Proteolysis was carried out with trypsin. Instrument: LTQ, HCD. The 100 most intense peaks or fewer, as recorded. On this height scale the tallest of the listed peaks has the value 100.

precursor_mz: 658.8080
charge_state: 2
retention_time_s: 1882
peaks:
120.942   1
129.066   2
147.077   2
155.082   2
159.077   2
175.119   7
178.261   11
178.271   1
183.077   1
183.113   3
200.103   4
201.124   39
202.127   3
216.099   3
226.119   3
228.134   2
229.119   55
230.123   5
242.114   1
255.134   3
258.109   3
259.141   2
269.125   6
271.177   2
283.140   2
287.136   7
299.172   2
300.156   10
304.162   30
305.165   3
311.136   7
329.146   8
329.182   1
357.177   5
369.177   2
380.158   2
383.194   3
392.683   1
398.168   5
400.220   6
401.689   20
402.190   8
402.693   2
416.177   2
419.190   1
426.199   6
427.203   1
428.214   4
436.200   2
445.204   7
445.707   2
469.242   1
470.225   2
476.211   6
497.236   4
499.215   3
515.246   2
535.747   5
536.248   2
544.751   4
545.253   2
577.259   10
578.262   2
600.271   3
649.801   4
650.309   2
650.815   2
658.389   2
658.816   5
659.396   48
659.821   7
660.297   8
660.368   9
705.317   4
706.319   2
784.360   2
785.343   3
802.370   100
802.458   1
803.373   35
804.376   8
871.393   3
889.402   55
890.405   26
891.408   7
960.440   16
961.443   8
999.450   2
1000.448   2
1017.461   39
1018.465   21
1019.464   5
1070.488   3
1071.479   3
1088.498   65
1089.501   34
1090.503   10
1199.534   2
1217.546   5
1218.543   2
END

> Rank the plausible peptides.
1) VEAGASPQTGDER - near certain

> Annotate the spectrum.
y1 +R 175.119; y2 +E 304.162; y3 +D 419.190; y4 +G 476.211; y5 +T 577.259; y6 +Q 705.317; y7 +P 802.370; y7++ 401.689; y8 +S 889.402; y8++ 445.204; y9 +A 960.440; y10 +G 1017.461; y11 +A 1088.498; y11++ 544.751; y12 +E 1217.546; b2 +VE 229.119; b3 +A 300.156; b4 +G 357.177; b5 +A 428.214; b6 +S 515.246; y2-NH3 287.136; y7-H2O 784.360; y7-NH3 785.343; y7-H2O++ 392.683; y8-H2O 871.393; y8-H2O++ 436.200; y10-H2O 999.450; y11-H2O 1070.488; y11-H2O++ 535.747; y12-H2O 1199.534; y12-H2O++ 600.271; b6-H2O 497.236; a2 201.124; a4 329.182; a5 400.220; prec-H2O++ 649.801; internal AG 129.066; internal AS 159.077; internal AGA 200.103; internal GAS 216.099; internal PQ 226.119; internal EAG 258.109; internal EAGA 329.146; internal PQTGD 499.215; a2 isotope 202.127; b2 isotope 230.123; y2 isotope 305.165; y7++ isotope 402.190; y7++ 2nd isotope 402.693; y8++ isotope 445.707; y11-H2O++ isotope 536.248; y11++ isotope 545.253; y5 isotope 578.262; y6 isotope 706.319; y7 isotope 803.373; y7 2nd isotope 804.376; y8 isotope 890.405; y8 2nd isotope 891.408; y9 isotope 961.443; y10-H2O isotope 1000.448; y10 isotope 1018.465; y10 2nd isotope 1019.464; y11 isotope 1089.501; y11 2nd isotope 1090.503; y12 isotope 1218.543

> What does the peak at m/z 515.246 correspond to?
That peak, m/z 515.246, is b6: the first 6 residues (VEAGAS), charge 1+.

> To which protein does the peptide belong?
Probable cytosine deaminase protein (RHE_PE00074, Q2K069), residues 31 to 43.

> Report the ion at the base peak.
m/z 802.370 is identified as y7, representing the last 7 residues (PQTGDER), charge 1+.